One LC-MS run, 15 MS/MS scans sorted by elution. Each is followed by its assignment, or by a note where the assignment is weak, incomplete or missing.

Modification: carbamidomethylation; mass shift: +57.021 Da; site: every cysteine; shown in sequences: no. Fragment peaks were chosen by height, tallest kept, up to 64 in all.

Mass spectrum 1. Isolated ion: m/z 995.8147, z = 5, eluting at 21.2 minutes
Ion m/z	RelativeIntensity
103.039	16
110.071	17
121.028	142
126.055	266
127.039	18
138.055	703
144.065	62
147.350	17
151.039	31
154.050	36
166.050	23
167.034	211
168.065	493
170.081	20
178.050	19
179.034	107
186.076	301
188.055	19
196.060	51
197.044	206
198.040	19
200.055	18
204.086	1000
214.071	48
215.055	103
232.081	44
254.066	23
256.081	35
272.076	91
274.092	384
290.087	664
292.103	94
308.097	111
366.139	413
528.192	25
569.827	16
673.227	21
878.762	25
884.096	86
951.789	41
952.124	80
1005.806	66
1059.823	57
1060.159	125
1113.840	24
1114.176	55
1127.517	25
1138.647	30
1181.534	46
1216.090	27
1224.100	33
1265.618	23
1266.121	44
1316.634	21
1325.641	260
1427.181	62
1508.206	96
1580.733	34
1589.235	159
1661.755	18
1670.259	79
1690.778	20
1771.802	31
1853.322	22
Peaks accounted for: nothing assigned
Possible sequences: unassigned

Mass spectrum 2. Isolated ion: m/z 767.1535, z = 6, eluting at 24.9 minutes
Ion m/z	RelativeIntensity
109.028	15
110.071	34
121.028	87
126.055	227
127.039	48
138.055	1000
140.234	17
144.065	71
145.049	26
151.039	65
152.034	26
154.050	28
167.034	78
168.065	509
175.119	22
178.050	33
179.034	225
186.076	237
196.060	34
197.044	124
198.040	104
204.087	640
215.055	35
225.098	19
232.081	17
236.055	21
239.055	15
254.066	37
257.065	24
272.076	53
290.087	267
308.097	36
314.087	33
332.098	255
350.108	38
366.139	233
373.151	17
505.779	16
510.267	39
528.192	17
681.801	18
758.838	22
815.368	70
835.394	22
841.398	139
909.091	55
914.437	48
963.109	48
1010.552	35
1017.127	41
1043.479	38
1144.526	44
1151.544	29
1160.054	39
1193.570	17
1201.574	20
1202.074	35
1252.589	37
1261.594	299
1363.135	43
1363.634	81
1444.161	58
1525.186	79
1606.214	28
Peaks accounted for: nothing assigned
Possible sequences: no peptide assigned

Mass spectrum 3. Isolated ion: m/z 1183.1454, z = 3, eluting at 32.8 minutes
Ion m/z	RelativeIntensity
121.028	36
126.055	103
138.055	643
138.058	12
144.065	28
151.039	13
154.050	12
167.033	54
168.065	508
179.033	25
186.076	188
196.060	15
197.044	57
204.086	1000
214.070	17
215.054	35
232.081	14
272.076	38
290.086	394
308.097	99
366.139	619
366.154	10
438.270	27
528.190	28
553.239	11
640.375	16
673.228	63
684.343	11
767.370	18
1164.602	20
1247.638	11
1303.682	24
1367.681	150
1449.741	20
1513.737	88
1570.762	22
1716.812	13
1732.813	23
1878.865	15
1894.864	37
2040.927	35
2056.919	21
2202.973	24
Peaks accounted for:
| m/z | ion |
|---|---|
| 204.086 | oxonium HexNAc |
| 138.055 | oxonium HexNAc fragment |
| 366.139 | oxonium HexHexNAc |
| 168.065 | oxonium HexNAc-2H2O |
| 290.086 | oxonium NeuGc-H2O |
| 186.076 | oxonium HexNAc-H2O |
| 1367.681 | Y1 |
| 308.097 | oxonium NeuGc |
| 1513.737 | Y1+Fuc |
| 1894.864 | Y4 |
| 528.190 | oxonium Hex2HexNAc |
| 144.065 | oxonium HexNAc fragment |
| 1732.813 | Y3 |
| 1570.762 | Y2 |
| 2056.919 | Y5 |
| 1164.602 | Y0 |
| 767.370 | y7 |
| 1716.812 | Y2+Fuc |
| 553.239 | y5 |
| 684.343 | Y1^2 |
Possible sequences:
1) ALN[Glycan:HexNAc4Hex5Fuc1NeuGc2]VTLSSM[Oxidation]GR [90%]
Chemical formula: C137H231N21O84S
Theoretical neutral mass: 3546.4170 Da

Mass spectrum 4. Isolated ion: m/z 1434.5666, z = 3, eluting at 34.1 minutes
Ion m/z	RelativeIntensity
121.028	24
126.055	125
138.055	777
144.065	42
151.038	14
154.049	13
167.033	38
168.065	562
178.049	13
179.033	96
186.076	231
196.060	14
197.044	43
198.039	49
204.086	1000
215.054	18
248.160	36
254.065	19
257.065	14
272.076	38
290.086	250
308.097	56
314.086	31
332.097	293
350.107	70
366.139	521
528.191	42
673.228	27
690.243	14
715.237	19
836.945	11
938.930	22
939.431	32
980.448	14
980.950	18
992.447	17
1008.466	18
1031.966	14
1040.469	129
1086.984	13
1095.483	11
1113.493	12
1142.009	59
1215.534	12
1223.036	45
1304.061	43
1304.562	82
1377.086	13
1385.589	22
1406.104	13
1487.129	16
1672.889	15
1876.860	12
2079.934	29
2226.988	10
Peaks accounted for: nothing assigned
Possible sequences: no peptide assigned

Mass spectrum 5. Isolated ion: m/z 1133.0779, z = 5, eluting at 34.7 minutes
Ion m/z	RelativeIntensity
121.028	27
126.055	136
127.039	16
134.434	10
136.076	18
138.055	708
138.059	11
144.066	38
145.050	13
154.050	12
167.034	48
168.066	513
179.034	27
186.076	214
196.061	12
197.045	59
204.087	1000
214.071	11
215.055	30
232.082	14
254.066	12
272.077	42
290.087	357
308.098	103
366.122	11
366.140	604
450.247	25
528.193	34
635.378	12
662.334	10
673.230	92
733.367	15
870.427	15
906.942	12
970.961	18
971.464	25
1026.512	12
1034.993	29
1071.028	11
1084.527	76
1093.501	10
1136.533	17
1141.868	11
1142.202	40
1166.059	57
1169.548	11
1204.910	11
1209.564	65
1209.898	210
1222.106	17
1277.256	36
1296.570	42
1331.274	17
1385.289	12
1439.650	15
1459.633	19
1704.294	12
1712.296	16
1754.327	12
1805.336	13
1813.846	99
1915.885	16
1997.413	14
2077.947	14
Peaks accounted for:
| m/z | ion |
|---|---|
| 204.087 | oxonium HexNAc |
| 138.055 | oxonium HexNAc fragment |
| 366.140 | oxonium HexHexNAc |
| 168.066 | oxonium HexNAc-2H2O |
| 290.087 | oxonium NeuGc-H2O |
| 186.076 | oxonium HexNAc-H2O |
| 1209.898 | Y1^3 M+1 |
| 308.098 | oxonium NeuGc |
| 1813.846 | Y1^2 |
| 1084.527 | b19^2 |
| 1209.564 | Y1^3 |
| 1166.059 | b20^2 |
| 1142.202 | Y0^3 M+1 |
| 144.066 | oxonium HexNAc fragment |
| 1277.256 | Y2^3 |
| 528.193 | oxonium Hex2HexNAc |
| 1034.993 | b18^2 |
| 450.247 | y3 |
| 971.464 | b16^2 M+1 |
| 136.076 | imm. Y |
| 970.961 | b16^2 |
| 1331.274 | Y3^3 |
| 1712.296 | Y0^2 |
| 733.367 | b6 |
| 870.427 | b7 |
| 1026.512 | b9 |
| 1385.289 | Y4^3 |
| 1141.868 | Y0^3 |
| 662.334 | b5 |
| 1093.501 | y9 |
Possible sequences:
1) IYTFHAHGVTYTKEYEGAVYPDN[Glycan:HexNAc4Hex5NeuGc2]TTDFQR with an M+1 precursor [90%]
Chemical formula: C240H355N45O112
Theoretical neutral mass: 5659.3467 Da
Taxon: Mus musculus

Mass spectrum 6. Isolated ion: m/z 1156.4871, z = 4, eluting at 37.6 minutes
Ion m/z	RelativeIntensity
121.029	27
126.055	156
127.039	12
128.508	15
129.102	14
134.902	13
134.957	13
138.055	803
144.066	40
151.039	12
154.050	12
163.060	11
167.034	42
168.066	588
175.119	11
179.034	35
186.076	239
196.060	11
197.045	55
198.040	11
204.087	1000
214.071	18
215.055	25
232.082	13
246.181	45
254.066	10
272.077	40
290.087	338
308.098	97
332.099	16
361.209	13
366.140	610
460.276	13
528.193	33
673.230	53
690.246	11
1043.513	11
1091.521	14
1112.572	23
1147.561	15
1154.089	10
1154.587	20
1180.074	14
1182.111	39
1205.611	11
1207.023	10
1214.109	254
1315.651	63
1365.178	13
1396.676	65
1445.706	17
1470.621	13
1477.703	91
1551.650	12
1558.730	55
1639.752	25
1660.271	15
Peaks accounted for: nothing assigned
Possible sequences: unknown

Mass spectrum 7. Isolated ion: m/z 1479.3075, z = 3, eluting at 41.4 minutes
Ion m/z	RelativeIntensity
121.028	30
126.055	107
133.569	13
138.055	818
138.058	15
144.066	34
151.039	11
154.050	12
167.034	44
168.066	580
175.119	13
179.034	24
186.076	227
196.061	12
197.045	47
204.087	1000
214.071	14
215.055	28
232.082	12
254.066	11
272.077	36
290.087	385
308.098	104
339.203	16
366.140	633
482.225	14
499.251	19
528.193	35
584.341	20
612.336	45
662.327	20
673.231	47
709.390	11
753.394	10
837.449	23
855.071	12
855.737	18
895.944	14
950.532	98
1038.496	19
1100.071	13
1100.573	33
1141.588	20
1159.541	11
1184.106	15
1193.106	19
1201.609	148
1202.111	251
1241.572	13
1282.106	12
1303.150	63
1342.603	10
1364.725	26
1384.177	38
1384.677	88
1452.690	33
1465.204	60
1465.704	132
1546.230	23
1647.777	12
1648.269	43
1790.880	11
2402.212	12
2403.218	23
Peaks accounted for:
| m/z | ion |
|---|---|
| 204.087 | oxonium HexNAc |
| 138.055 | oxonium HexNAc fragment |
| 366.140 | oxonium HexHexNAc |
| 168.066 | oxonium HexNAc-2H2O |
| 290.087 | oxonium NeuGc-H2O |
| 1202.111 | Y1^2 M+1 |
| 186.076 | oxonium HexNAc-H2O |
| 1201.609 | Y1^2 |
| 1465.704 | Y4^2 M+1 |
| 308.098 | oxonium NeuGc |
| 950.532 | b9 |
| 1384.677 | Y3^2 M+1 |
| 1303.150 | Y2^2 |
| 1465.204 | Y4^2 |
| 612.336 | b6 |
| 1384.177 | Y3^2 |
| 528.193 | oxonium Hex2HexNAc |
| 144.066 | oxonium HexNAc fragment |
| 1100.573 | Y0^2 M+1 |
| 1364.725 | b13 |
| 2403.218 | Y1 M+1 |
| 837.449 | b8 |
| 1546.230 | Y5^2 |
| 584.341 | a6 |
| 499.251 | b5 |
| 339.203 | int. LPQ |
| 482.225 | b5-17 |
| 1100.071 | Y0^2 |
| 175.119 | y1 |
| 2402.212 | Y1 |
| 709.390 | b7 |
Possible sequences:
1) LQEGALPQLPPGYPPHSGAN[Glycan:HexNAc4Hex5NeuGc2]R [90%]
Chemical formula: C182H287N35O92
Theoretical neutral mass: 4434.8855 Da
Taxon: Mus musculus

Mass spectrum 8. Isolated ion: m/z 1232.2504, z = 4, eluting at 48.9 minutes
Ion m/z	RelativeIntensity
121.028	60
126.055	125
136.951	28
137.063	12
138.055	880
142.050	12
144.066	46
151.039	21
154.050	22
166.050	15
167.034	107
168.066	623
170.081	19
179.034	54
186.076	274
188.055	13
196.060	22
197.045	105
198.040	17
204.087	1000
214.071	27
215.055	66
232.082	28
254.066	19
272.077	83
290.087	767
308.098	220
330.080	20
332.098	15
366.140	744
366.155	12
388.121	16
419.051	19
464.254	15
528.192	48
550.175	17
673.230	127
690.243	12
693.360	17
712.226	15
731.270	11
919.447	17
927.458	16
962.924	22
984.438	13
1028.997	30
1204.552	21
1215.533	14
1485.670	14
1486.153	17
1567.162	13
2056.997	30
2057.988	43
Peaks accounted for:
| m/z | ion |
|---|---|
| 204.087 | oxonium HexNAc |
| 138.055 | oxonium HexNAc fragment |
| 290.087 | oxonium NeuGc-H2O |
| 366.140 | oxonium HexHexNAc |
| 168.066 | oxonium HexNAc-2H2O |
| 186.076 | oxonium HexNAc-H2O |
| 308.098 | oxonium NeuGc |
| 528.192 | oxonium Hex2HexNAc |
| 144.066 | oxonium HexNAc fragment |
| 2057.988 | Y1 M+1 |
| 1028.997 | Y1^2 |
| 2056.997 | Y1 |
| 693.360 | y6 |
| 919.447 | b8 |
| 927.458 | Y0^2 |
| 464.254 | y4 |
Possible sequences:
1) NLINDYVSN[Glycan:HexNAc5Hex7NeuGc3]QTQGM[Oxidation]IK with an M+1 precursor [90%]
Chemical formula: C193H314N30O115S
Theoretical neutral mass: 4923.9365 Da
Taxon: Mus musculus

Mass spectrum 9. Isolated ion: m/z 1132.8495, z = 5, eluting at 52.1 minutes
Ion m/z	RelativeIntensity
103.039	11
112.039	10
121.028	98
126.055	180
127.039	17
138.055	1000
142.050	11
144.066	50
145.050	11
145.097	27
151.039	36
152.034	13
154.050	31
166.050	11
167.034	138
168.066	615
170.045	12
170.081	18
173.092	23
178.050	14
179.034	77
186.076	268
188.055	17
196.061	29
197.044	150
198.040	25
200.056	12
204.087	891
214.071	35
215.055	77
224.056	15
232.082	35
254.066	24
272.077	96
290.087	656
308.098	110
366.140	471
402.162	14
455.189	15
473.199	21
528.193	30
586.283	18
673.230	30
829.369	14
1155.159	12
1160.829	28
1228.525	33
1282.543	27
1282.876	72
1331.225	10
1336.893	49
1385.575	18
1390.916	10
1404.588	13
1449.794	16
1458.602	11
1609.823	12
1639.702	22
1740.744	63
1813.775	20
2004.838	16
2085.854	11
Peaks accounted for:
| m/z | ion |
|---|---|
| 138.055 | oxonium HexNAc fragment |
| 204.087 | oxonium HexNAc |
| 290.087 | oxonium NeuGc-H2O |
| 168.066 | oxonium HexNAc-2H2O |
| 366.140 | oxonium HexHexNAc |
| 186.076 | oxonium HexNAc-H2O |
| 308.098 | oxonium NeuGc |
| 1740.744 | Y1^2 |
| 144.066 | oxonium HexNAc fragment |
| 1228.525 | Y2^3 |
| 528.193 | oxonium Hex2HexNAc |
| 1160.829 | Y1^3 |
| 1282.543 | y21^2 |
| 145.097 | a2 |
| 173.092 | b2 |
| 473.199 | b5 |
| 1813.775 | Y1+Fuc^2 |
| 1385.575 | y11-17 |
| 586.283 | b6 |
| 455.189 | b5-18 |
| 402.162 | b4 |
| 829.369 | b8 |
Possible sequences:
1) TANDAIQDMLCDMEGLPQKHN[Glycan:HexNAc4Hex5Fuc1NeuGc2]FSHCCGK [90%]
Chemical formula: C223H355N47O113S5
Theoretical neutral mass: 5659.2081 Da
Taxon: Mus musculus

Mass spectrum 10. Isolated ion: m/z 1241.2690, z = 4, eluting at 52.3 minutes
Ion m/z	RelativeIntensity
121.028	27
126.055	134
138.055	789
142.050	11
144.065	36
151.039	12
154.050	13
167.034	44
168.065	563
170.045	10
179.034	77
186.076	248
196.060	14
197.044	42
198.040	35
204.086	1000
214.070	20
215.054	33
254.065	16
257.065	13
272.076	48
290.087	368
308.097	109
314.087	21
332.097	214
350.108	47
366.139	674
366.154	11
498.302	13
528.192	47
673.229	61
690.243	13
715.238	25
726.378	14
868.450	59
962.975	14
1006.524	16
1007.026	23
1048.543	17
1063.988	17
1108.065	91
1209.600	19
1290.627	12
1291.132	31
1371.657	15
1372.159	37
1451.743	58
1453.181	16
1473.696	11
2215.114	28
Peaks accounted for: nothing assigned
Possible sequences: not identified

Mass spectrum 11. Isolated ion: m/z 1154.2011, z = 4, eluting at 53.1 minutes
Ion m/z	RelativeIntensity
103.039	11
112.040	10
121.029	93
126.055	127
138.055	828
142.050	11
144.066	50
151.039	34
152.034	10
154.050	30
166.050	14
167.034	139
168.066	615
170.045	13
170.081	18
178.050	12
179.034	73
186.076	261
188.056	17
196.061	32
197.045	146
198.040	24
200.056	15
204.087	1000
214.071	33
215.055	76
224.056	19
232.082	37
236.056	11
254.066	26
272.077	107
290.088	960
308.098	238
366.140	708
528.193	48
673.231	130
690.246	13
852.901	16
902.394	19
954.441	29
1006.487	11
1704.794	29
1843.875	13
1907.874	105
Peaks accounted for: nothing assigned
Possible sequences: not identified

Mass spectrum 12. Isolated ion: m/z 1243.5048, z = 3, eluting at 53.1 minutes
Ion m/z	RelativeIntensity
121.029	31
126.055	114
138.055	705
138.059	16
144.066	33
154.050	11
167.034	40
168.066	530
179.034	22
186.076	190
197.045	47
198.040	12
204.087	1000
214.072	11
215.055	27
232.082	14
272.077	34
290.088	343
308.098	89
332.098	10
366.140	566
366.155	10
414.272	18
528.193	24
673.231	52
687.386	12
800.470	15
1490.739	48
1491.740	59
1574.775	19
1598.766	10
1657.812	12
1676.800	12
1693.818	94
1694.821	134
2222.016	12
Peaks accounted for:
| m/z | ion |
|---|---|
| 204.087 | oxonium HexNAc |
| 138.055 | oxonium HexNAc fragment |
| 366.140 | oxonium HexHexNAc |
| 168.066 | oxonium HexNAc-2H2O |
| 290.088 | oxonium NeuGc-H2O |
| 186.076 | oxonium HexNAc-H2O |
| 1694.821 | Y1 M+1 |
| 1693.818 | Y1 |
| 308.098 | oxonium NeuGc |
| 1491.740 | Y0 M+1 |
| 1490.739 | Y0 |
| 144.066 | oxonium HexNAc fragment |
| 528.193 | oxonium Hex2HexNAc |
| 414.272 | y4 |
| 800.470 | y7 |
| 687.386 | y6 |
Possible sequences:
1) N[Glycan:HexNAc4Hex5NeuGc2]STLCDLCIGPLK with an M+1 precursor [90%]
Chemical formula: C146H243N23O84S2
Theoretical neutral mass: 3726.4892 Da

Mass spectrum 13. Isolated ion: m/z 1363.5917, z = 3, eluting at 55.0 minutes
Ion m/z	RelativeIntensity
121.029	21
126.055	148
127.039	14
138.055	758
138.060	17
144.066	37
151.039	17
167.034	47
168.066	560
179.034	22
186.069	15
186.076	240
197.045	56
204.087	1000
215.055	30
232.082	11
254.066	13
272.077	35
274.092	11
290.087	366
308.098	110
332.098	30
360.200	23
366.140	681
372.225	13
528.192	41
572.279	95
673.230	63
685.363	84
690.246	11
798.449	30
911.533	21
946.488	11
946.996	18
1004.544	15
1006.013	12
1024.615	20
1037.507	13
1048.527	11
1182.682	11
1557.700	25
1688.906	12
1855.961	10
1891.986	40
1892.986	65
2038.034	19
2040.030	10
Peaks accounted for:
| m/z | ion |
|---|---|
| 204.087 | oxonium HexNAc |
| 138.055 | oxonium HexNAc fragment |
| 366.140 | oxonium HexHexNAc |
| 168.066 | oxonium HexNAc-2H2O |
| 290.087 | oxonium NeuGc-H2O |
| 186.076 | oxonium HexNAc-H2O |
| 308.098 | oxonium NeuGc |
| 572.279 | y5 |
| 685.363 | y6 |
| 1892.986 | Y1 M+1 |
| 528.192 | oxonium Hex2HexNAc |
| 1891.986 | Y1 |
| 144.066 | oxonium HexNAc fragment |
| 798.449 | y7 |
| 360.200 | y3 |
| 911.533 | y8 |
| 1024.615 | y9 |
| 2038.034 | Y1+Fuc |
| 946.996 | Y1^2 M+1 |
| 1004.544 | b10 |
| 1688.906 | Y0 |
| 1182.682 | y11 |
| 946.488 | Y1^2 |
Possible sequences:
1) YTGN[Glycan:HexNAc4Hex7Fuc1NeuGc1]ASALLILPDQGR [90%]
Chemical formula: C165H270N26O92
Theoretical neutral mass: 4087.7248 Da
Taxon: Mus musculus

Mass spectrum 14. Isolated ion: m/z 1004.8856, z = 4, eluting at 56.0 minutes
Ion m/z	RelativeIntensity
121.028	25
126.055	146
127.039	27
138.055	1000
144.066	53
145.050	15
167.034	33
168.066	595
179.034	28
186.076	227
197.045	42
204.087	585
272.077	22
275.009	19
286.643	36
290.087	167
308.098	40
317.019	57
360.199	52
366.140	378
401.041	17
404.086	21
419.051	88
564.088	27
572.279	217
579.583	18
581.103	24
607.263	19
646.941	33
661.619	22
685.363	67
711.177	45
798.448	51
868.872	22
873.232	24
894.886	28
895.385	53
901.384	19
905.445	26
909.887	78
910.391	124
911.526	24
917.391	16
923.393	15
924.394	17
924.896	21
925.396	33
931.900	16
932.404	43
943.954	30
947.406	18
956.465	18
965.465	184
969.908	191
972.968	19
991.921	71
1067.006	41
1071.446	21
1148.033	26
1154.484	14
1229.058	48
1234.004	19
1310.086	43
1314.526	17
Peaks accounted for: nothing assigned
Possible sequences: none found

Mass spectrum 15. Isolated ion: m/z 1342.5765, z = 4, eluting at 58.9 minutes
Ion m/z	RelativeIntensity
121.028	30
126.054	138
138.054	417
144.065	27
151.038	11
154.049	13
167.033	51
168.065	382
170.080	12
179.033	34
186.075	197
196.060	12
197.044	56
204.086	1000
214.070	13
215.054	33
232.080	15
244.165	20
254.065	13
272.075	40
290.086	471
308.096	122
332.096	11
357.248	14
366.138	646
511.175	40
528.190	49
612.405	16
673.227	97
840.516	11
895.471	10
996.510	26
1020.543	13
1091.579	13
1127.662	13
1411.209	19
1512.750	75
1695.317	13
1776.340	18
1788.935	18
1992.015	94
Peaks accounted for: nothing assigned
Possible sequences: unidentified

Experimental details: The sample material stems from Mus musculus. Proteins from plasma digested with trypsin, peptides fractionated offline (Dionex Ultimate 3000), separated by Easy-nLC 1200 and measured on Orbitrap Exploris 480 or Q Exactive HF; DDA library runs, DIA for samples. Cleaved with trypsin. Tandem mass spectra were obtained by HCD.